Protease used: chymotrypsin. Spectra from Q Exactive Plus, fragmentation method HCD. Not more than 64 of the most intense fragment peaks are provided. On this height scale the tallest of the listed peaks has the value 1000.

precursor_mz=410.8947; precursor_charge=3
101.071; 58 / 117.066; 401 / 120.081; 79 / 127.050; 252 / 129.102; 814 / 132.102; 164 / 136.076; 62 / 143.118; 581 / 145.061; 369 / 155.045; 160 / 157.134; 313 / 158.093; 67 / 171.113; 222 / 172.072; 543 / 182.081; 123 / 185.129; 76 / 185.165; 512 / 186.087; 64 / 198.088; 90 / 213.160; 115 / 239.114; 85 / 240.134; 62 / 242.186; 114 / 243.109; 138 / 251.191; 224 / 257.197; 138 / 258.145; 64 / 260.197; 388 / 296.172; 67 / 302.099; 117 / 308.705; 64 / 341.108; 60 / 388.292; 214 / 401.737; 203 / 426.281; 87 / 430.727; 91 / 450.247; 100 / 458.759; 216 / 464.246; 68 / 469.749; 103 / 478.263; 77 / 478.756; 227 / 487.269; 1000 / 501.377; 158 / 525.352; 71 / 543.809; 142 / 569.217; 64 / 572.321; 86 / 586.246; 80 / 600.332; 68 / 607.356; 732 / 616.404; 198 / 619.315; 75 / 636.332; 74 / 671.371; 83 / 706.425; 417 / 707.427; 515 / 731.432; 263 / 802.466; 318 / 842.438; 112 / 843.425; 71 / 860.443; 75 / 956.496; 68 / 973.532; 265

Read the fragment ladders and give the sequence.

Precursor neutral mass is 1229.662 Da (m/z 410.8947, charge state 3+).

y series (read from the C-terminus; start 19.018, water plus a proton):
y1 132.102: +113.084 = L/I
y2 260.197: +128.095 = K
y3 388.292: +128.095 = K
y4 501.377: +113.085 = L/I
y5 616.404: +115.027 = D
y6 731.432: +115.028 = D
y7 802.466: +71.034 = A
y9 973.532: +171.066 = a gap that could be G + N
From: last y ion; to: whole peptide (MH+); difference: 257.14 = a gap that could be E + K, or R + T

b ions: N-terminus first, starting mass one proton (1.007):
b2 145.061: +144.054 = a gap that could be G + S
b3 258.145: +113.084 = L/I

What the steps support is [gap 144.054]L[gap 171.066]ADDLKKL; they leave the rest open. Read L as L or I.

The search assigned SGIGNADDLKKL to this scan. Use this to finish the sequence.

SG weighs 144.053, for the gap of 144.054.
GN weighs 171.064, for the gap of 171.066.
The peptide's calculated mass is 1229.662 Da.

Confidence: near certain
Labelled peaks:
117.066: a(2)
127.050: b(2)-18
132.102: y(1)
143.118: int(GI-28)
145.061: b(2)
158.093: int(NA-28)
171.113: int(GI)
172.072: int(GN)
186.087: int(NA)
240.134: b(3)-18
242.186: y(2)-18
243.109: int(GNA)
251.191: y(4)^2+
257.197: int(KK)
258.145: b(3)
260.197: y(2)
302.099: int(ADD)
308.705: y(5)^2+
388.292: y(3)
401.737: y(7)^2+
450.247: y(8)-17^2+
458.759: y(8)^2+
478.263: y(9)-18^2+
478.756: y(9)-17^2+
487.269: y(9)^2+
501.377: y(4)
543.809: y(10)^2+
572.321: y(11)^2+
616.404: y(5)
731.432: y(6)
802.466: y(7)
956.496: y(9)-17
973.532: y(9)